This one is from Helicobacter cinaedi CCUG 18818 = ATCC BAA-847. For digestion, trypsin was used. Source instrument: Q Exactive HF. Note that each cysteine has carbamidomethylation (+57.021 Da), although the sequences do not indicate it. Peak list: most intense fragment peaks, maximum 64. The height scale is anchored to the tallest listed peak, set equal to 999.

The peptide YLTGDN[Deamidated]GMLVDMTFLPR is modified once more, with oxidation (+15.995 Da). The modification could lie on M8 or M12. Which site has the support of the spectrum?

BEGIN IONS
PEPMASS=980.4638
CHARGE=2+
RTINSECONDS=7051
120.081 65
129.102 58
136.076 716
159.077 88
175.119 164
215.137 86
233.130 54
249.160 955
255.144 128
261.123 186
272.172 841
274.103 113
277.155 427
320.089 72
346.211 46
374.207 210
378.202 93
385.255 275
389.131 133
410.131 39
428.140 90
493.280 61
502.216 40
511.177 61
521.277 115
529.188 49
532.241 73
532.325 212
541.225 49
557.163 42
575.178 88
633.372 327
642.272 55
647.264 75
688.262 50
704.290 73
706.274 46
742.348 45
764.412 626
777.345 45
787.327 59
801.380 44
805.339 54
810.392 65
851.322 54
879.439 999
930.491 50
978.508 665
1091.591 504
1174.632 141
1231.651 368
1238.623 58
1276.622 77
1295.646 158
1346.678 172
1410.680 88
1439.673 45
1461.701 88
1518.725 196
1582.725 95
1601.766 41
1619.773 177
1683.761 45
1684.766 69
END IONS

The evidence from y6 at 764.412, y7 at 879.439 and y8 at 978.508 fits M8 and not M12. It is on M8, making the peptide YLTGDN[Deamidated]GM[Oxidation]LVDMTFLPR.

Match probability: 99%
Fragment assignments: 120.081 = imm F | 136.076 = imm Y | 159.077 = TG internal | 175.119 = y1 | 215.137 = LT internal | 249.160 = a2 | 255.144 = y2-17 | 272.172 = y2 | 274.103 = TGD internal | 277.155 = b2 | 320.089 = N[Deamidated]GM[Oxidation] internal | 378.202 = b3 | 385.255 = y3 | 389.131 = TGDN[Deamidated] internal | 532.241 = b5-18 | 532.325 = y4 | 633.372 = y5 | 647.264 = b6-18 | 704.290 = b7-18 | 764.412 = y6 | 805.339 = b8-64 | 851.322 = b8-18 | 879.439 = y7 | 978.508 = y8 | 1091.591 = y9 | 1174.632 = y10-64 | 1231.651 = y11-64 | 1238.623 = y10 | 1295.646 = y11 | 1346.678 = y12-64 | 1410.680 = y12 | 1461.701 = y13-64 | 1518.725 = y14-64 | 1582.725 = y14 | 1619.773 = y15-64 | 1683.761 = y15 | 1684.766 = y15 13C